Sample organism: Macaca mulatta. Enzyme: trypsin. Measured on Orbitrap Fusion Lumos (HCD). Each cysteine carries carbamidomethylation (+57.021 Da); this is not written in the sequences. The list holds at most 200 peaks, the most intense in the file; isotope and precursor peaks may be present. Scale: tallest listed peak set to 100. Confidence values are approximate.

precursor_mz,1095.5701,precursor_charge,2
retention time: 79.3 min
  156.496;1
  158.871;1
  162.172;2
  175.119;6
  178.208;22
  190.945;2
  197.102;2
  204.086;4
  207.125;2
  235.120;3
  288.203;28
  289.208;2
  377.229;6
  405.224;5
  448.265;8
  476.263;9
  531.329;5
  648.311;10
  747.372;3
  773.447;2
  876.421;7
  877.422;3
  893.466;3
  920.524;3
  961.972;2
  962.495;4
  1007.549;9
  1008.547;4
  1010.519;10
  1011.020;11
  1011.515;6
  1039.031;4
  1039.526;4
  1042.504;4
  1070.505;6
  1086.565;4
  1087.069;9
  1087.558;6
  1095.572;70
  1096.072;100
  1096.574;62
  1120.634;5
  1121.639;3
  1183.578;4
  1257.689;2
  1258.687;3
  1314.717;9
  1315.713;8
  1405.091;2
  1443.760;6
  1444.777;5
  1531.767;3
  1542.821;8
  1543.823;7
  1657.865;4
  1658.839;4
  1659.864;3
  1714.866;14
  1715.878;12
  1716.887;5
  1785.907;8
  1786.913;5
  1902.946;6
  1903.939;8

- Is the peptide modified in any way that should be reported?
  No, none.

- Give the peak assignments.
  p++ isotope at 1096.07; p++ at 1095.57; p++ 2nd isotope at 1096.57; y2 at 288.20; y15 at 1714.87; y15 isotope at 1715.88; y18++ isotope at 1011.02; b7 at 648.31; y18++ at 1010.52; y11 at 1314.72; b5 at 476.26; p-NH3++ at 1087.07; y8 at 1007.55; y13 at 1542.82; b18 isotope at 1903.94; a5 at 448.27; y16 at 1785.91; y11 isotope at 1315.71; b9 at 876.42; y13 isotope at 1543.82; b18 at 1902.95; y18++ 2nd isotope at 1011.52; a4 at 377.23; y12 at 1443.76; b11 at 1070.51; y1 at 175.12; y4 at 531.33; b4 at 405.22; y15 2nd isotope at 1716.89; y16 isotope at 1786.91; y9 at 1120.63; y19++ isotope at 1039.53; p-H2O++ at 1086.57; y8 isotope at 1008.55; b12 at 1183.58; y19++ at 1039.03; y14 at 1657.87; a11 at 1042.50; y16++ at 893.47; PH internal at 235.12; y9 isotope at 1121.64; y10 isotope at 1258.69; b8 at 747.37; b9 isotope at 877.42; y7 at 920.52; y2 isotope at 289.21; y10 at 1257.69; y6 at 773.45; PH-CO internal at 207.13; y17++ at 961.97

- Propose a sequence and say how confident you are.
  LGPHAGDVEGHLSFLEKDLR
Confidence in the match: 99%

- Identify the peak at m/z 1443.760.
  Ion y12 is the peak at m/z 1443.760: the last 12 residues (EGHLSFLEKDLR), charge 1+.

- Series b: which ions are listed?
  b4, b5, b7, b8, b9, b11, b12 and b18.